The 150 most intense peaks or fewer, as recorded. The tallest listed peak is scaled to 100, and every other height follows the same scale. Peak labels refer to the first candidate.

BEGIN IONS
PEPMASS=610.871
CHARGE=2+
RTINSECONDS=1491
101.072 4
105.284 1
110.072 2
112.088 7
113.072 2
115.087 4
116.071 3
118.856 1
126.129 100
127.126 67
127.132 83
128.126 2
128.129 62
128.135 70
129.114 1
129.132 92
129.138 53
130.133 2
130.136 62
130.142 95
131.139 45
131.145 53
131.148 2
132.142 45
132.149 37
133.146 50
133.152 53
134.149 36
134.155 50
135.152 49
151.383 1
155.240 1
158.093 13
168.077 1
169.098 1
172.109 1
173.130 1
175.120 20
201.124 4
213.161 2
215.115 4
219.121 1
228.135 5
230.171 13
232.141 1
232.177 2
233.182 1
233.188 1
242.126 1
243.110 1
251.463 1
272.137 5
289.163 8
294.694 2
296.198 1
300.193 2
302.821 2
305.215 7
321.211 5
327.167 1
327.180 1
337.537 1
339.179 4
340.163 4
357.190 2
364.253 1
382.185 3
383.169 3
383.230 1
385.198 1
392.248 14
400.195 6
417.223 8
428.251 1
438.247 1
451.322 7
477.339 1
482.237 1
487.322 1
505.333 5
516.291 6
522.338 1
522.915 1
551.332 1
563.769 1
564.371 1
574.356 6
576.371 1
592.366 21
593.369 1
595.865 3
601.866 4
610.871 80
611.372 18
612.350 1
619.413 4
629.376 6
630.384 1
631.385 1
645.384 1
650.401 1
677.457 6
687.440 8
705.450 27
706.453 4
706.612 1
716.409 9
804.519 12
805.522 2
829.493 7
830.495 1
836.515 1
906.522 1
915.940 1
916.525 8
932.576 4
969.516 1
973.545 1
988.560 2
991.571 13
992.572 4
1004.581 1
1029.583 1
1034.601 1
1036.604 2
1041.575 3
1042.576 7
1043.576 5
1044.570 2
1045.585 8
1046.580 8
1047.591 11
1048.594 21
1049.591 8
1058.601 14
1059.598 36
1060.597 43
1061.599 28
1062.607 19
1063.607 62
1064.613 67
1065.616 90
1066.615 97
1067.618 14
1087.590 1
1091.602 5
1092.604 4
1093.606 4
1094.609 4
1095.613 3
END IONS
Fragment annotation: 175.120 (y(1)); 232.141 (y(2)); 289.163 (y(3)); 417.223 (y(4)); 516.291 (y(5)); 629.376 (y(6)); 716.409 (y(7)); 829.493 (y(8)); 392.248 (b(1)); 505.333 (b(2)); 592.366 (b(3)); 705.450 (b(4)); 804.519 (b(5)); 932.576 (b(6)); 158.093 (y(1)-NH3); 215.115 (y(2)-NH3); 272.137 (y(3)-NH3); 400.195 (y(4)-NH3); 487.322 (b(2)-H2O); 574.356 (b(3)-H2O); 687.440 (b(4)-H2O); 364.253 (a(1)); 477.339 (a(2)); 564.371 (a(3)); 677.457 (a(4)); 601.866 (p-H2O^2); 610.871 (p^2); 243.110 (int. QGG); 300.193 (int. SLV); 428.251 (int. SLVQ); 101.072 (imm Q); 112.088 (imm R-NH3); 129.114 (imm R); 305.215 (intact tag); 126.129 (tag reporter); 127.126 (tag reporter); 127.132 (tag reporter); 128.126 (tag reporter); 128.129 (tag reporter); 128.135 (tag reporter); 129.132 (tag reporter); 129.138 (tag reporter); 130.133 (tag reporter); 130.136 (tag reporter); 130.142 (tag reporter); 131.139 (tag reporter); 131.145 (tag reporter); 131.148 (tag reporter); 132.142 (tag reporter); 132.149 (tag reporter); 133.146 (tag reporter); 133.152 (tag reporter); 134.149 (tag reporter); 134.155 (tag reporter); 135.152 (tag reporter); 593.369 (b(3) iso1); 611.372 (p^2 iso1); 630.384 (y(6) iso1); 631.385 (y(6) iso2); 706.453 (b(4) iso1); 805.522 (b(5) iso1); 830.495 (y(8) iso1)
Likeliest peptide: [TMTpro]-SISLVQGGR (0.99)
Modified residues: a TMTpro tag on the N-terminus | Chemical formula: C46[13C]7H94N14[15N]2O16 | Intensity explained: 67% | Bonds covered: 8 of 8 | From protein: Complement component C6 (C6, E9Q6D8) | Protein positions: 440-448 | Neutral mass: 1219.727 Da | Order not fixed by the main ion series: none

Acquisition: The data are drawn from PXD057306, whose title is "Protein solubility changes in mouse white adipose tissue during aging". Organism: Mus musculus. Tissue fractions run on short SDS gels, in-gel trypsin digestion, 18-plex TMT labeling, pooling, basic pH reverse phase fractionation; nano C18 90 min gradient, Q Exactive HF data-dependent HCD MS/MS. Experimental condition: run type: fraction series; material: white adipose tissue; fraction: basic pH reverse phase fraction 34. Peptides were generated by digestion with trypsin. Instrument: Q Exactive HF; fragmentation: HCD.